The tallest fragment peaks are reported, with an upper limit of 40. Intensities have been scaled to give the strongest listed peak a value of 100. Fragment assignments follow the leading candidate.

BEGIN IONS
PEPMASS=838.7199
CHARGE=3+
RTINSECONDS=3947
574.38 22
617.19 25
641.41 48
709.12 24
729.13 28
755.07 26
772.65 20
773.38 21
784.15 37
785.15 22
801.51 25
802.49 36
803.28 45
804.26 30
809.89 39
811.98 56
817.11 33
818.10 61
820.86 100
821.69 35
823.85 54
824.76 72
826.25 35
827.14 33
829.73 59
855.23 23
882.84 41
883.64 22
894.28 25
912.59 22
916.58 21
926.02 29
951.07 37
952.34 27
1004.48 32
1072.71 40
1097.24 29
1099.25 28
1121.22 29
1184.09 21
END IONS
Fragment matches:
617.19: b12++
641.41: y10++
755.07: y12++
811.98: y13++
951.07: y15++
1072.71: y18++
Top candidate: SGLLTAADYNNLC(cam)QC(cam)ETLDDIK, 0.90
PTMs: carbamidomethylation on C13 and carbamidomethylation on C15; Elemental formula: C104H168N28O40S2; Theoretical neutral mass: 2513.1414 Da; Mass error: -1.4 ppm; Cleavages seen: 5 of 21; Residues whose order the peaks leave open: S1-L4, T5-A7, D8-Y9, N11-L12, C13-K22

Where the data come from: Proteins were proteolysed with trypsin. How were the ions fragmented? By CID. The fragment scans are low resolution (about ±0.5 m/z).